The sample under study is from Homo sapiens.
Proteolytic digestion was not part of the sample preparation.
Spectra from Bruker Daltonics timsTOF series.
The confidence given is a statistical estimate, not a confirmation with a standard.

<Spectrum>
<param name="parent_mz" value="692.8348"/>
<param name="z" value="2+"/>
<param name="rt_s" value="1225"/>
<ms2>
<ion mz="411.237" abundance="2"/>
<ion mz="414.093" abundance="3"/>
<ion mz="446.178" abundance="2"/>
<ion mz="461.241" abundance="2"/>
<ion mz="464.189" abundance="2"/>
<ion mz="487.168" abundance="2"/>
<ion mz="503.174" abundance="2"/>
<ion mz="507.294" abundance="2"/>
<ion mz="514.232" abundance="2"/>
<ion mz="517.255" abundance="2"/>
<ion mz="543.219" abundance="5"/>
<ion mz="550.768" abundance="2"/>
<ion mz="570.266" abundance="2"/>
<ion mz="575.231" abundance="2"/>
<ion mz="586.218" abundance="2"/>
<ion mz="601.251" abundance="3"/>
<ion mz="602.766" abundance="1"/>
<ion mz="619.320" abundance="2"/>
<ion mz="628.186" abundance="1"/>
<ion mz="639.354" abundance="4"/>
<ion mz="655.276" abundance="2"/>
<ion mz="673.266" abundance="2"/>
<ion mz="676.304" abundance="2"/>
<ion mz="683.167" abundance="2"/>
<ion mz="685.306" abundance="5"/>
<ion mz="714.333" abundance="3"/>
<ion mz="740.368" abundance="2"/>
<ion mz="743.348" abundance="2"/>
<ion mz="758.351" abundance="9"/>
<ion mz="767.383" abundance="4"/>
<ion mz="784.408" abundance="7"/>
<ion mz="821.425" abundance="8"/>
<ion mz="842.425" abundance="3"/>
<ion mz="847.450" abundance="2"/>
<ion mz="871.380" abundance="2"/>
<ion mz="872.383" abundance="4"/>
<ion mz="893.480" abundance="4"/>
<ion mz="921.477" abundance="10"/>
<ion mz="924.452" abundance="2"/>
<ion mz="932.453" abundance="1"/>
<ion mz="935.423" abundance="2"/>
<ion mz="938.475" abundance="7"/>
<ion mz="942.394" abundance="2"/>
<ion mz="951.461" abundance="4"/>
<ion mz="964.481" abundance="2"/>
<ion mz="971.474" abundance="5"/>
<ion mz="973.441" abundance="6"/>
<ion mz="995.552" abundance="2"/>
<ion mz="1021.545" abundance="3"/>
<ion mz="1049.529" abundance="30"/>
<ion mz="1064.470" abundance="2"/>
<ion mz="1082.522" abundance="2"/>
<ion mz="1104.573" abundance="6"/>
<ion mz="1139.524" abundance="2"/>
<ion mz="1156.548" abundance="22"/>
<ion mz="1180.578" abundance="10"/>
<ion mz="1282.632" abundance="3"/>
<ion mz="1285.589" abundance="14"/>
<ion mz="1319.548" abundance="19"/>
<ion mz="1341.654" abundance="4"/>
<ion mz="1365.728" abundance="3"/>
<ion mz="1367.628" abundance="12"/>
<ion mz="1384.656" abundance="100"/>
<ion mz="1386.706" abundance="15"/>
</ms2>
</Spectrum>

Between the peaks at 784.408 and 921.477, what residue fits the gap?
The separation is 137.069, consistent with histidine (H) at residue mass 137.059.

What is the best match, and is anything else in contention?
VEGQEKLHQMW, probability 0.99

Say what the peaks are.
446.18,y3-H2O
461.24,b8(2+)
464.19,y3
507.29,KLHQ internal
570.27,y9-NH3(2+)
601.25,y4
714.33,y5
767.38,b7-NH3
784.41,b7
842.43,y6
893.48,a8
921.48,b8
971.47,y7
1021.55,a9
1049.53,b9
1082.52,y8-NH3
1139.52,y9-NH3
1156.55,y9
1180.58,b10
1285.59,y10
1384.66,precursor